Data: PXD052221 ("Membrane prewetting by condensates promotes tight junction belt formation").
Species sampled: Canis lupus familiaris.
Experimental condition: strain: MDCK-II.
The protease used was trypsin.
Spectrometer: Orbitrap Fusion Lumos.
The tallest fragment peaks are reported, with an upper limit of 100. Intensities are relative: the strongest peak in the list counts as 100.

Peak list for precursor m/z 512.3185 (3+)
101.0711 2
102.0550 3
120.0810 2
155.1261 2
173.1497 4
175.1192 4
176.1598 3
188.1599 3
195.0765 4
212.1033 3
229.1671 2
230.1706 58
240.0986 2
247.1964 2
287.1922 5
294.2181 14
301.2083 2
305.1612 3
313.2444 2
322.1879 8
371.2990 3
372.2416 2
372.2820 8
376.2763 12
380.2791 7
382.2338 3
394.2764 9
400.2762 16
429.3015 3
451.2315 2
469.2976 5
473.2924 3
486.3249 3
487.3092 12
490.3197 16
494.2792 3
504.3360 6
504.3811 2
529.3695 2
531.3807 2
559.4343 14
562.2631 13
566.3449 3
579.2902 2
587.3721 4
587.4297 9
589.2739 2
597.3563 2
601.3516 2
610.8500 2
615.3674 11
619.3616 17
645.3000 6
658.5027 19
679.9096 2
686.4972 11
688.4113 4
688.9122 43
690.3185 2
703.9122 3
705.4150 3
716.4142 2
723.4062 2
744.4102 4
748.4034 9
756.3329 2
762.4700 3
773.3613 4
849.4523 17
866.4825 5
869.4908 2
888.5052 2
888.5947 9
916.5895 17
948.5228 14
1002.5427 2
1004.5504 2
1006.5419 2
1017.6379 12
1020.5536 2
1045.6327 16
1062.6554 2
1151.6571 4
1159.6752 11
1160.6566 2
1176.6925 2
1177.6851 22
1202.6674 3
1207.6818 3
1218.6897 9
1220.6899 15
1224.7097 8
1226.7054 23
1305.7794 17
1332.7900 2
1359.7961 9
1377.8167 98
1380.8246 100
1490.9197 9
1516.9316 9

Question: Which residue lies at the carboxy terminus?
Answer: Lysine, symbol K.

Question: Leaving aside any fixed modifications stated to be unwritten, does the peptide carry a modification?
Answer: Yes, list a TMT 6/10/11-plex tag on the N-terminus, a TMT 6/10/11-plex tag on K1 and a TMT 6/10/11-plex tag on K7.

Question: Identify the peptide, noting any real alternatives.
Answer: (+229.16)-K(+229.16)VTEENK(+229.16) (very high)

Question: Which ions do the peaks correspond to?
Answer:
immonium E	102.0550
intact tag	230.1706
b1^2	294.2181
y1	376.2763
b3^2	394.2764
y2-NH3	473.2924
y2	490.3197
a1	559.4343
b1	587.4297
y3-H2O	601.3516
y3	619.3616
a2	658.5027
b2	686.4972
y4	748.4034
y5	849.4523
a4	888.5947
b4	916.5895
y6	948.5228
a5	1017.6379
b5	1045.6327
b6	1159.6752

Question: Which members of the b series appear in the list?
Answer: b1, b2, b3, b4, b5 and b6.

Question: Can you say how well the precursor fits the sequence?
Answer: Theory gives m/z 512.3184; the error is then +0.1 ppm.

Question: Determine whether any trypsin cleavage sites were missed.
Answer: Cleavage did not occur after K1; the total is 1.

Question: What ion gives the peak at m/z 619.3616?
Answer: Peak m/z 619.3616 -> y3: the last 3 residues (ENK), charge 1+.